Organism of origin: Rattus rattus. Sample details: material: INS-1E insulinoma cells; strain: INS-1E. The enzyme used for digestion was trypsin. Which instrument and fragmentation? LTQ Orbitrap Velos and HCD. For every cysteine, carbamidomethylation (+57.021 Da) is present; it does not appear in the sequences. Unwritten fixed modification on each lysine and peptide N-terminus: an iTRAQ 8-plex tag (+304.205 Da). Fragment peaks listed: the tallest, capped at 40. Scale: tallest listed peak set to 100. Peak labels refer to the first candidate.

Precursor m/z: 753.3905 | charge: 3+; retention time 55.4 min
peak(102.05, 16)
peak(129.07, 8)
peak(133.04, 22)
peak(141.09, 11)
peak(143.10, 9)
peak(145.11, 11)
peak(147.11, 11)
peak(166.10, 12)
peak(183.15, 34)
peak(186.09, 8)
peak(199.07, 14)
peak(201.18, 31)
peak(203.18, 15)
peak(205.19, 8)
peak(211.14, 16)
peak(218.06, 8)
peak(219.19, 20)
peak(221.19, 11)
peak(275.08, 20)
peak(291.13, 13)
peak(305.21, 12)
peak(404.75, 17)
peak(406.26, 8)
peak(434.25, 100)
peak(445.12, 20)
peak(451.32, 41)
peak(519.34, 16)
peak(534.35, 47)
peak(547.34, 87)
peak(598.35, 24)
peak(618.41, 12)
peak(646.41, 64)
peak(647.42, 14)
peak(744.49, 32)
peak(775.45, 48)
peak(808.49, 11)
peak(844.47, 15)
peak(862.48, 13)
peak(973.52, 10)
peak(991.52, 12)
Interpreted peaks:
* 451.32 = y1 +K
* 598.35 = y2 +M(ox)
* 808.49 = y4 +PL
* 404.75 = y4(2+)
* 434.25 = b1 +E
* 547.34 = b2 +L
* 646.41 = b3 +V
* 775.45 = b4 +E
* 862.48 = b5 +S
* 991.52 = b6 +E
* 534.35 = y2-CH4SO
* 744.49 = y4-CH4SO
* 844.47 = b5-H2O
* 973.52 = b6-H2O
* 406.26 = a1
* 519.34 = a2
* 618.41 = a3
* 129.07 = int(GA)
* 183.15 = int(PL-CO)
* 186.09 = int(AN)
* 211.14 = int(PL)
* 218.06 = int(CG)
* 275.08 = int(CGG)
* 102.05 = imm E
* 133.04 = imm C(cam)
* 305.21 = tag ion
* 647.42 = b3 M+1
Suggested sequence: ELVESECGGANPLM(ox)K [0.99]
Molecular formula: C81[13C]14H160N24[15N]2O32S2
Theoretical neutral mass: 2257.1544 Da
Precursor mass error: -2.1 ppm
Intensity explained: 79%
Bond coverage: 9 of 14
From protein: Peroxisomal targeting signal 1 receptor (Pex5, Q2M2R8)
Residues: 5-19
Neutral mass: 2257.150 Da
Residues the ladder does not order: C7-N11, P12-L13